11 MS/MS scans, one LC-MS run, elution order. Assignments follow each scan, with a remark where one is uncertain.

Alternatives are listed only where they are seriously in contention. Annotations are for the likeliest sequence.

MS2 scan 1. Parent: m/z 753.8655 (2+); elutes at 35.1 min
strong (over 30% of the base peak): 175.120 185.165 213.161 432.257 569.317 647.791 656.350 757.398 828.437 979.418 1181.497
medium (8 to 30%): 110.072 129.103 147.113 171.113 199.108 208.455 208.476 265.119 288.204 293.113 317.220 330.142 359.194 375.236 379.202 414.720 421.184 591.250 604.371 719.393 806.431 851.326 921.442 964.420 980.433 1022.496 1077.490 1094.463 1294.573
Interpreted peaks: 175.120 [y(1) +R] | 288.204 [y(2) +L] | 375.236 [y(3) +S] | 432.257 [y(4) +G] | 569.317 [y(5) +H] | 656.350 [y(6) +S] | 757.398 [y(7) +T] | 379.202 [y(7)^2+] | 828.437 [y(8) +A] | 414.720 [y(8)^2+] | 1094.463 [y(10) +DC[+47.9847]] | 1181.497 [y(11) +S] | 591.250 [y(11)^2+] | 1294.573 [y(12) +L] | 647.791 [y(12)^2+] | 213.161 [b(2) +LV] | 185.165 [a(2)] | 110.072 [immonium H]
Candidates, best first:
1. LVLSDC[+47.9847]ATSHGSLR - 90%

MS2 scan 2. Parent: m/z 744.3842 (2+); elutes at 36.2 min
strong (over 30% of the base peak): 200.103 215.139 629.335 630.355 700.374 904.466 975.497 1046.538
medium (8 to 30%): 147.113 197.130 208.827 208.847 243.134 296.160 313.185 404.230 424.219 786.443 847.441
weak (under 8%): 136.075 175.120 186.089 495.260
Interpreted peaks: 175.120 [y(1) +R] | 404.230 [y(4) +TGA] | 629.335 [y(6) +PQ] | 700.374 [y(7) +A] | 847.441 [y(8) +F] | 424.219 [y(8)^2+] | 904.466 [y(9) +G] | 975.497 [y(10) +A] | 1046.538 [y(11) +A] | 243.134 [b(2) +EL] | 296.160 [b(3)-H2O] | 495.260 [b(5)-H2O] | 215.139 [a(2)] | 200.103 [internal AQ] | 313.185 [internal LAQ]
Candidates, best first:
1. ELAQAAGFAPQTGAR - 99%

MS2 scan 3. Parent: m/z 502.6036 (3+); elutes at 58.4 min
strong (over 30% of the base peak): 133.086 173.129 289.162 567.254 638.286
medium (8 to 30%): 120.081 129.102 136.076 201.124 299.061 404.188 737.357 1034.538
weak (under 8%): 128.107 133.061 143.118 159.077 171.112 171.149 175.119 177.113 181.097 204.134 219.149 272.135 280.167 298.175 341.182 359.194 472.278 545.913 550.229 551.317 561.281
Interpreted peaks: 175.119 [y(1) +R] | 289.162 [y(2) +N] | 404.188 [y(3) +N[+0.9840]] | 567.254 [y(4) +Y] | 638.286 [y(5) +A] | 737.357 [y(6) +V] | 1034.538 [y(9) +PTV] | 201.124 [b(2) +SI] | 359.194 [b(4) +SA] | 472.278 [b(5) +L] | 272.135 [y(2)-NH3] | 550.229 [y(4)-NH3] | 341.182 [b(4)-H2O] | 551.317 [b(6)-H2O] | 173.129 [a(2)] | 143.118 [internal VA-CO] | 159.077 [internal SA] | 171.112 [internal VA] | 280.167 [internal PTV-H2O] | 298.175 [internal PTV] | 136.076 [immonium Y]
Candidates, best first:
1. SISALPTVVAYN[+0.9840]NR - 99%

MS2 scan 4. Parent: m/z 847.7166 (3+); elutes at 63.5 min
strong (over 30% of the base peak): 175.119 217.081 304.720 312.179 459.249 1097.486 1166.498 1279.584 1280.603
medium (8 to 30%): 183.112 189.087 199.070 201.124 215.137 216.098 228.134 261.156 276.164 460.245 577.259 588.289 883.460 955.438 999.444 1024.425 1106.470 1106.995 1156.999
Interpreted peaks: 175.119 [y(1) +R] | 312.179 [y(2) +H] | 459.249 [y(3) +F] | 588.289 [y(4) +E] | 1024.425 [y(7) +C[+47.9847]RE] | 1166.498 [y(9) +AA] | 1279.584 [y(10) +L] | 955.438 [y(15)^2+] | 217.081 [b(2) +DT] | 1097.486 [y(18)-H2O^2+] | 199.070 [b(2)-H2O] | 189.087 [a(2)] | 215.137 [internal TI] | 216.098 [internal NT] | 228.134 [internal IN]
Candidates, best first:
1. DTINTSC[+57.0215]DIELLAAC[+47.9847]REEFHR - 80%

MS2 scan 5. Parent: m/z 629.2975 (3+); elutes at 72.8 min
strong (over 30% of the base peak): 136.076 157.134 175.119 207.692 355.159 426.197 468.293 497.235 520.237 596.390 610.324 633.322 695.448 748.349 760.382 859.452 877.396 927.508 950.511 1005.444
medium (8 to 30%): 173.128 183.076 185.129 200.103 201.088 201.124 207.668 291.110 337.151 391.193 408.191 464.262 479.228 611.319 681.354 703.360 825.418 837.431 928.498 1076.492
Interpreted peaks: 175.119 [y(1) +R] | 391.193 [y(3) +SE] | 520.237 [y(4) +E] | 633.322 [y(5) +L] | 748.349 [y(6) +D] | 877.396 [y(7) +E] | 1005.444 [y(8) +Q] | 1076.492 [y(9) +A] | 355.159 [b(3) +[+26.0157]-EAQ] | 426.197 [b(4) +A] | 497.235 [b(5) +A] | 610.324 [b(6) +L] | 681.354 [b(7) +A] | 337.151 [b(3)-H2O] | 408.191 [b(4)-H2O] | 479.228 [b(5)-H2O] | 157.134 [internal AL-CO] | 183.076 [internal AE-H2O] | 185.129 [internal AL] | 200.103 [internal AQ] | 201.088 [internal AE]
Candidates, best first:
1. [+26.0157]-EAQAALAEAQEDLESER - 70%

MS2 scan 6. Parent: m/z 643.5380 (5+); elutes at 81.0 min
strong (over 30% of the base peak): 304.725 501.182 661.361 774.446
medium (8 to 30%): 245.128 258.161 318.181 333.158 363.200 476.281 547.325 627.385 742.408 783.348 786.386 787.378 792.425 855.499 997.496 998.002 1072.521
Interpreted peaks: 363.200 [y(3) +STR] | 476.281 [y(4) +L] | 547.325 [y(5) +A] | 661.361 [y(6) +N] | 774.446 [y(7) +I] | 783.348 [b(7)] | 997.496 [b(18)^2+] | 333.158 [internal FGQ] | 998.002 [b(18)^2+ M+1]
Candidates, best first:
1. SPEDPEKLPIAKPNNAYEFGQIINALSTR with an M+1 precursor - 90%

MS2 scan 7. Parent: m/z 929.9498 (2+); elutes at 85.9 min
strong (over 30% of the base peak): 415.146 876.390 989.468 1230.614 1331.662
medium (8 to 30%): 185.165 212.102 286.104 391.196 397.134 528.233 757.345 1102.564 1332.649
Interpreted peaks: 391.196 [y(3) +ESR] | 876.390 [y(7)] | 989.468 [y(8) +L] | 1102.564 [y(9) +L] | 1230.614 [y(11) +GA] | 1331.662 [y(12) +T] | 286.104 [b(2) +[+42.0106]-EN] | 415.146 [b(3) +E] | 528.233 [b(4) +I] | 757.345 [b(7) +TGA] | 397.134 [b(3)-H2O]
Candidates, best first:
1. [+42.0106]-ENEITGALLPC[+57.0215]LDESR - 90%

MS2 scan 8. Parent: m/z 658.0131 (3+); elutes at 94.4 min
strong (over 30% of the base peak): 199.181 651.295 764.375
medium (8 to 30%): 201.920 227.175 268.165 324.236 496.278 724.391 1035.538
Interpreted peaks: 651.295 [y(6)] | 764.375 [y(7) +L] | 1035.538 [y(10) +TGL] | 268.165 [b(2) +[+26.0157]-LQ] | 496.278 [b(4) +VE] | 724.391 [b(6) +LD] | 199.181 [internal LL-CO] | 227.175 [internal LL]
Candidates, best first:
1. [+26.0157]-LQVELDNVTGLLSQSDSK - 40%

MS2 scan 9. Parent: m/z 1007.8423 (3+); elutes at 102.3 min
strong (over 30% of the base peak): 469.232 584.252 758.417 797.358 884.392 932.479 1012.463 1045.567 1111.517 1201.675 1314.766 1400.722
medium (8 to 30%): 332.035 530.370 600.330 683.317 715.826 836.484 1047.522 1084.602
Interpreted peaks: 584.252 [y(4)] | 683.317 [y(5) +V] | 797.358 [y(6) +N] | 884.392 [y(7) +S] | 1012.463 [y(8) +Q] | 1111.517 [y(9) +V] | 1047.522 [y(9)-CH4SO]
Candidates, best first:
1. VVIFTVNSLGSSQSYLDVVQSNVDM[+15.9949]FR with an M+1 precursor - 90%

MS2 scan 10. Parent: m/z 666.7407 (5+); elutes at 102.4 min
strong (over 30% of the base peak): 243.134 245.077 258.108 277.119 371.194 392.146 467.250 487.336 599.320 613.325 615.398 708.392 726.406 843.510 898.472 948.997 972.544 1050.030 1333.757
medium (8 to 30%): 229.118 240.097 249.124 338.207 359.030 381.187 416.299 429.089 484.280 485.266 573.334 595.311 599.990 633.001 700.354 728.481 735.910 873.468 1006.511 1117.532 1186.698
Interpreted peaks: 416.299 [y(3) +LKR] | 487.336 [y(4) +A] | 615.398 [y(5) +Q] | 728.481 [y(6) +I] | 843.510 [y(7) +D] | 972.544 [y(8) +E] | 1186.698 [y(10) +TL] | 1333.757 [y(11) +F] | 735.910 [y(12)^2+ +H] | 898.472 [y(15)^2+ +PNN] | 599.320 [y(15)^3+] | 948.997 [y(16)^2+ +T] | 633.001 [y(16)^3+] | 1006.511 [y(17)^2+ +D] | 1050.030 [y(18)^2+ +S] | 700.354 [y(18)^3+] | 243.134 [b(2) +EL] | 485.266 [b(4) +IE] | 613.325 [b(5) +Q] | 726.406 [b(6) +L] | 873.468 [b(7) +F] | 1117.532 [b(9) +ED] | 338.207 [b(3)-H2O] | 467.250 [b(4)-H2O] | 595.311 [b(5)-H2O] | 708.392 [b(6)-H2O] | 229.118 [internal DL] | 240.097 [internal EQ-H2O] | 245.077 [internal ED] | 249.124 [internal FT] | 258.108 [internal EQ] | 277.119 [internal FE] | 371.194 [internal IEQ] | 392.146 [internal FED] | 484.280 [internal LIEQ]
Candidates, best first:
1. ELIEQLFEDLSDTPNNHFTLEDIQALKR with an M+1 precursor - 99%

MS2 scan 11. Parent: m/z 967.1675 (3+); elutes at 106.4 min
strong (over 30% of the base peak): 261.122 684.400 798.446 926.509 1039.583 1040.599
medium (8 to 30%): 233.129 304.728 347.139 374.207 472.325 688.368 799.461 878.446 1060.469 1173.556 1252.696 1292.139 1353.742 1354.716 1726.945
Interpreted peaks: 472.325 [y(4)] | 684.400 [y(6) +PD] | 798.446 [y(7) +N] | 926.509 [y(8) +Q] | 1039.583 [y(9) +L] | 1252.696 [y(11) +NV] | 1353.742 [y(12) +T] | 1726.945 [y(15) +PYI] | 347.139 [b(3) +SVC[+57.0215]] | 1060.469 [b(9)] | 1173.556 [b(10) +I] | 233.129 [internal PY-CO] | 261.122 [internal PY] | 374.207 [internal IPY] | 688.368 [internal PYITNV]
Candidates, best first:
1. SVC[+57.0215]VEEENIIPYITNVLQNPDLALR - 90%

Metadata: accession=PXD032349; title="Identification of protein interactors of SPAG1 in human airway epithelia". Sample species: Homo sapiens. Proteolysis was carried out with trypsin. Data were collected with HCD fragmentation on Q Exactive HF.